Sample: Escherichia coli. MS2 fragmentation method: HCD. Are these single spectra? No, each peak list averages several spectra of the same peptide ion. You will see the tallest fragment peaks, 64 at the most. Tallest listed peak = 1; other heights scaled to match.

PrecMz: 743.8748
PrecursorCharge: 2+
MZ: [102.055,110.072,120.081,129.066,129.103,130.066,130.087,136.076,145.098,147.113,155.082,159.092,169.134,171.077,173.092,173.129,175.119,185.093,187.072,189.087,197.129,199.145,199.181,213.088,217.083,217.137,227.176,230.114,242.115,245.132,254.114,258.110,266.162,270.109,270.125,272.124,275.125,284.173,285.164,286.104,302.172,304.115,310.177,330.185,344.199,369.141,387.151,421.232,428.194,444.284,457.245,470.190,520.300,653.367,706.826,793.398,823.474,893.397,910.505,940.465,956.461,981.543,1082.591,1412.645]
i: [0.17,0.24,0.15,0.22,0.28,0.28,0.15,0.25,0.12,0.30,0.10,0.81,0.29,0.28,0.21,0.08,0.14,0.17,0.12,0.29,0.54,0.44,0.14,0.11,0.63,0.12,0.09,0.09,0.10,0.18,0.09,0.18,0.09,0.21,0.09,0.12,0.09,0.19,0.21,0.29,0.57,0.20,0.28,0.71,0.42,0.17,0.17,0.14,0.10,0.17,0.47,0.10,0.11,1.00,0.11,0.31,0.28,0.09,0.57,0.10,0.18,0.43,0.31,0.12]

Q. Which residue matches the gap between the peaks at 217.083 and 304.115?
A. The separation is 87.032, consistent with serine (S) at residue mass 87.032.

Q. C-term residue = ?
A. Lysine, i.e. K.

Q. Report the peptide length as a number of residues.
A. Number of residues: 14.

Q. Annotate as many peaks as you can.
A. 147.113 -> y1 +K, 310.177 -> y2 +Y, 457.245 -> y3 +F, 653.367 -> y5 +PV, 823.474 -> y7 +GL, 910.505 -> y8 +S, 981.543 -> y9 +A, 1082.591 -> y10 +T, 217.083 -> b2 +TD, 304.115 -> b3 +S, 129.103 -> y1-H2O, 130.087 -> y1-NH3, 286.104 -> b3-H2O, 387.151 -> b4-H2O, 189.087 -> a2, 344.199 -> internal-PVF, 120.081 -> immonium F, 136.076 -> immonium Y

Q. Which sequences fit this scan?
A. TDSTTASGLPVFYK, firm, 99%